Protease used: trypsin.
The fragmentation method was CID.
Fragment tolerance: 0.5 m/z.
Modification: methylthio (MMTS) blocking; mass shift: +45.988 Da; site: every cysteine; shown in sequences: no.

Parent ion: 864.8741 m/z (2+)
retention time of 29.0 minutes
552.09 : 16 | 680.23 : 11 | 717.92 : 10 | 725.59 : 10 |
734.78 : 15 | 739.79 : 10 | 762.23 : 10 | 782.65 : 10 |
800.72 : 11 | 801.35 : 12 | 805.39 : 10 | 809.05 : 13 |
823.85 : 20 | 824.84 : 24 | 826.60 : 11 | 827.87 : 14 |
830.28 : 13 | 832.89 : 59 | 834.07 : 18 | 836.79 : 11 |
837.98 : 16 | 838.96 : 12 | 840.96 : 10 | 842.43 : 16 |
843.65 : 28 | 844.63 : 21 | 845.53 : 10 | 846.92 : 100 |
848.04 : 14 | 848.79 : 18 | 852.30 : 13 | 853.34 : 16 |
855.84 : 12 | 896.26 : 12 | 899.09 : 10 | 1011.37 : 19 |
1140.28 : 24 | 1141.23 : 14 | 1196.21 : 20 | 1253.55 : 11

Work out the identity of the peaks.
552.09	y4
680.23	y5 +Q
809.05	y6 +E
896.26	y7 +S
1011.37	y8 +D
1140.28	y9 +E
1253.55	y10 +L
734.78	y12++ +QS
832.89	b7
855.84	p-H2O++
834.07	b7 13C
1141.23	y9 13C

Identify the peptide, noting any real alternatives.
1. LM(+15.99)QSLEDSEQTM(+15.99)ER, 0.99

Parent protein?
Myosin-2 (myo-2, P12845, Caenorhabditis elegans), residues 1043 to 1056.

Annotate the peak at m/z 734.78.
The annotation at m/z 734.78 is y12++, which stands for the last 12 residues (QSLEDSEQTMER), charge 2+.